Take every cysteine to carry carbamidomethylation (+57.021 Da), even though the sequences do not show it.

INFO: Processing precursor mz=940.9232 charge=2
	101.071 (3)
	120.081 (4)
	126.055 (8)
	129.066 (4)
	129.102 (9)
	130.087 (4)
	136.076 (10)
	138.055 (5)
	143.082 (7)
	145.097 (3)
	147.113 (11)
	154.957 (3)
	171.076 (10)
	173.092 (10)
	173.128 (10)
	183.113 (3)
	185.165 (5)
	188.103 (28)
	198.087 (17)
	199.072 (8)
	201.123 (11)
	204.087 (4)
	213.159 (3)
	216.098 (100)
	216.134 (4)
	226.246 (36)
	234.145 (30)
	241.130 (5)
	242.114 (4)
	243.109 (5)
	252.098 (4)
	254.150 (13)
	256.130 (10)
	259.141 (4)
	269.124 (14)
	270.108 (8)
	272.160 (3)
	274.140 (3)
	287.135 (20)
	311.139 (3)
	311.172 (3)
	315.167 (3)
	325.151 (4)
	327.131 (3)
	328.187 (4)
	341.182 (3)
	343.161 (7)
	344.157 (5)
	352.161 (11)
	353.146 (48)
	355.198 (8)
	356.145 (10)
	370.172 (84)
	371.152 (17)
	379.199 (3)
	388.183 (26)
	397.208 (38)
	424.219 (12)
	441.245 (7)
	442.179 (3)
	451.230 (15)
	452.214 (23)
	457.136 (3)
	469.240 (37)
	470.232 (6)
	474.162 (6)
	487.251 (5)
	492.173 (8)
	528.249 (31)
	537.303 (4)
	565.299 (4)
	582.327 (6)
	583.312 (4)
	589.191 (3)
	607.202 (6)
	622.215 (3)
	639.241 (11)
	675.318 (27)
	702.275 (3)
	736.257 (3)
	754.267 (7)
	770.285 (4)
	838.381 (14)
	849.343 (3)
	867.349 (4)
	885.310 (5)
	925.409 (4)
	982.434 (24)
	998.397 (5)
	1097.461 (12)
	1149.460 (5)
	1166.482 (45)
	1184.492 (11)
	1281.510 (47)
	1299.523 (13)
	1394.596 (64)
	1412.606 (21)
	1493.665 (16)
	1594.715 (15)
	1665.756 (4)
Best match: NTATVLDS[Dehydrated]DGSYFMYSK (70%) / NTATVLD[Dehydrated]SDGSYFMYSK (5%) / NTAT[Dehydrated]VLDSDGSYFMYSK (5%)
Ion assignments for the first candidate: immonium F 120.081, y1-18 129.102, y1-17 130.087, immonium Y 136.076, int. TA-28 145.097, y1 147.113, int. TA 173.092, int. TV-28 173.128, int. TV-18 183.113, int. VL-28 185.165, a2 188.103, b2-18 198.087, b2-17 199.072, int. TV 201.123, int. VL 213.159, b2 216.098, y2-18 216.134, y2 234.145, int. ATV-18 254.150, int. TAT-18 256.130, a3 259.141, b3-18 269.124, b3-17 270.108, int. ATV 272.160, int. TAT 274.140, b3 287.135, int. YF 311.139, int. VLD 328.187, b4-18 370.172, b4-17 371.152, y3-18 379.199, b4 388.183, y3 397.208, int. YFM 442.179, b5-18 469.240, b5 487.251, y4 528.249, b6-18 582.327, b6-17 583.312, y5 675.318, y6 838.381, y7 925.409, y8 982.434, y9 1097.461, y10-17 1149.460, y10 1166.482, y11 1281.510, y12 1394.596, y13 1493.665, y14 1594.715, y15 1665.756

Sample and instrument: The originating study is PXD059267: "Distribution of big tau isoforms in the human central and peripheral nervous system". Origin (species): Homo sapiens. The sample: material: spinal cord. Protease for the digest: trypsin. Fragmentation by HCD; spectra measured on Orbitrap Exploris 480.